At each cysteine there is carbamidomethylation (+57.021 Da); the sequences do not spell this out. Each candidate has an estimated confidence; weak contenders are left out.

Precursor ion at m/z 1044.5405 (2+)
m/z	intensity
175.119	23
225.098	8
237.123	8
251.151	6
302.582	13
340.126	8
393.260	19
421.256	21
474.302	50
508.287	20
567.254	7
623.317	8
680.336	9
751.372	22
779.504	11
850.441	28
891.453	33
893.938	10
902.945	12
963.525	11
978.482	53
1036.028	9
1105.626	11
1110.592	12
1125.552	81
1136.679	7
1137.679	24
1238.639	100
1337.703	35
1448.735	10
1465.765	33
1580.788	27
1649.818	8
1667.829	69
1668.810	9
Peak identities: 175.119 (y1 +R), 474.302 (y4 +SLV), 891.453 (y9), 978.482 (y10 +S), 1125.552 (y11 +F), 1238.639 (y12 +L), 1337.703 (y13 +V), 1465.765 (y14 +Q), 1580.788 (y15 +D), 1667.829 (y16 +S), 902.945 (y17²⁺ +H), 421.256 (b4), 508.287 (b5 +S), 623.317 (b6 +D), 751.372 (b7 +Q), 850.441 (b8 +V), 963.525 (b9 +L), 1110.592 (b10 +F), 1448.735 (y14-NH3), 1649.818 (y16-H2O), 893.938 (y17-H2O²⁺), 393.260 (a4), 1036.028 (prec-NH3²⁺), 225.098 (int HS), 251.151 (int LH), 340.126 (int HSD)
Candidate: GLLHSDQVLFSGGSTDSLVR
Assignment confidence: confident
Modified residues: none | Calculated monoisotopic mass: 2087.0647 Da | Precursor mass error: +0.8 ppm | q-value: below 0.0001 | Protein match: peroxidase (KK1_020390, A0A151UA30) | Taxon: Cajanus cajan | Order taken from the database: G1-L3, G12-D16, S17-V19

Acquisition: Sampled organism(s): Cajanus cajan. Recorded for this sample: material: leaf. The proteins had been digested by trypsin. MS used: Q Exactive HF.